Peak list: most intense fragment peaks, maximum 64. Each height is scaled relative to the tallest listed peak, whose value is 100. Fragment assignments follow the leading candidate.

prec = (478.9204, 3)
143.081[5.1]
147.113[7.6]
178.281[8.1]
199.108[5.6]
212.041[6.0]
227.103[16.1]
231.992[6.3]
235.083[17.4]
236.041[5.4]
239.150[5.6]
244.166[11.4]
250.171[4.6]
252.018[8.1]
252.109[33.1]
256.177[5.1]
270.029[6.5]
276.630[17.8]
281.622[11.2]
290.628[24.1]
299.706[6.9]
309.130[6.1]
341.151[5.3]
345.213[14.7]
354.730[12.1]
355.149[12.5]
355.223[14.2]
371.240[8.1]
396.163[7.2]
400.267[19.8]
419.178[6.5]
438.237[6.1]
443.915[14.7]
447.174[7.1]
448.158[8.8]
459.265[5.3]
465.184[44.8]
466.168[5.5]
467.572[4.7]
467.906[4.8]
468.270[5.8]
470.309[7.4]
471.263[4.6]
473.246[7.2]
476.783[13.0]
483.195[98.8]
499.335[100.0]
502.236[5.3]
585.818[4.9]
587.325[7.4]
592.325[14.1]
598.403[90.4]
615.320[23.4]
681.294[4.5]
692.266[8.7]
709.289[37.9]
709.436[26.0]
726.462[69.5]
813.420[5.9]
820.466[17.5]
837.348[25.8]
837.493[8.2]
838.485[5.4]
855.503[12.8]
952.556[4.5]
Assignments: y1 147.113 | y2 244.166 | y3 400.267 | y4 499.335 | y4²⁺ 250.171 | y5 598.403 | y5²⁺ 299.706 | y6 726.462 | y7 855.503 | y8 952.556 | y8²⁺ 476.783 | y11²⁺ 592.325 | b2 252.109 | b3 309.130 | b4 396.163 | b5 483.195 | b6²⁺ 290.628 | b7 709.289 | b7²⁺ 355.149 | b8 837.348 | b8²⁺ 419.178 | y6-NH3 709.436 | y6-NH3²⁺ 355.223 | y7-H2O 837.493 | y7-NH3 838.485 | y8-NH3²⁺ 468.270 | b2-NH3 235.083 | b5-H2O 465.184 | b5-NH3 466.168 | b6-H2O²⁺ 281.622 | b7-NH3 692.266 | a7 681.294 | prec-NH3³⁺ 473.246 | int(PE-CO) 199.108 | int(PE) 227.103 | int(VR) 256.177
Match: NHGSSPEQVVRPK (firm, 99%)
Modified residues: none; Theoretical neutral mass: 1433.7375 Da; Matched intensity: 77%; Bond coverage: 11 of 12; Protein: E3 ubiquitin-protein ligase Praja-2 (PJA2, O43164); Residues: 305-317; Precursor neutral mass: 1433.739 Da

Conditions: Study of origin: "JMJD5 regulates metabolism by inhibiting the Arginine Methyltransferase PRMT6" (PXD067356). Organisms in this study: Homo sapiens and Mus musculus. Sample details: genotype: JMJD5 wild type. The proteins were cleaved with trypsin. Instrument: Orbitrap Fusion Lumos, HCD.